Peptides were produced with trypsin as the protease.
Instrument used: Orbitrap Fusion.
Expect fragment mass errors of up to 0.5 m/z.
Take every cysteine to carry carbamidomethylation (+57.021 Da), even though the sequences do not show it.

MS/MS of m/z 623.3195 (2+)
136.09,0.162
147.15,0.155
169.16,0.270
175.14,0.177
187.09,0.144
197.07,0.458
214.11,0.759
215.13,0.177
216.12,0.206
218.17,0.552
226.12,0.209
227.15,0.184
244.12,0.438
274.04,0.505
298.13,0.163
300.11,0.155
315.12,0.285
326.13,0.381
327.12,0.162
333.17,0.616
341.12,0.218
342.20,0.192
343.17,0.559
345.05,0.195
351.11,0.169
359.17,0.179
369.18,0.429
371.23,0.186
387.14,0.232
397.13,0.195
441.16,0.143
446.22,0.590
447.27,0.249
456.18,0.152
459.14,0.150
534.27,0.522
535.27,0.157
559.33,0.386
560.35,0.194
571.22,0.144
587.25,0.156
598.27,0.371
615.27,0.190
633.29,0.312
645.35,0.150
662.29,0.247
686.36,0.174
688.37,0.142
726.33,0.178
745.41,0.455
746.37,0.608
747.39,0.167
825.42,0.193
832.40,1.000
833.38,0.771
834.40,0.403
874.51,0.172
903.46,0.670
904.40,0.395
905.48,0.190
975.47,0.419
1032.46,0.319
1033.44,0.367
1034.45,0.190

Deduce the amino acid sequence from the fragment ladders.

Neutral precursor mass: 1244.624 Da, from m/z 623.3195 at charge 2+.

y series, read from the C-terminus, starting from water plus a proton (19.018):
y1 147.15: +128.13 = K/Q
y2 218.17: +71.02 = A
y3 333.17: +115.00 = D
y4 446.22: +113.05 = L/I
y5 559.33: +113.11 = L/I
y6 688.37: +129.04 = E
y7 745.41: +57.04 = G
y8 832.40: +86.99 = S
y9 903.46: +71.06 = A
y10 1032.46: +129.00 = E
Subtracting the last y ion from MH+: 213.17 = maybe G + R, or N + V; order not shown

b ions, from the N-terminus, starting at a proton (1.007):
b2 214.11: +213.10 = maybe G + R, or N + V; order not shown
b3 343.17: +129.06 = E

Sequence with mass gaps: [213.10]EASGELLDA(K/Q). Leu and Ile weigh the same, so both are written L.

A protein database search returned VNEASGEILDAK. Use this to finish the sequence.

Gap 213.10 -> VN (213.111)
The whole peptide comes to 1244.625 Da, against 1244.624 measured.

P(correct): 99%
Assigned peaks: y8 at 832.40, b2 at 214.11, y9 at 903.46, y3 at 333.17, y4 at 446.22, b3 at 343.17, y2 at 218.17, b2-NH3 at 197.07, y7 at 745.41, y9 M+1 at 904.40, y5 at 559.33, b3-NH3 at 326.13, y10 at 1032.46, a3 or y3-H2O at 315.12, b4-NH3 at 397.13, y1 at 147.15, y6 at 688.37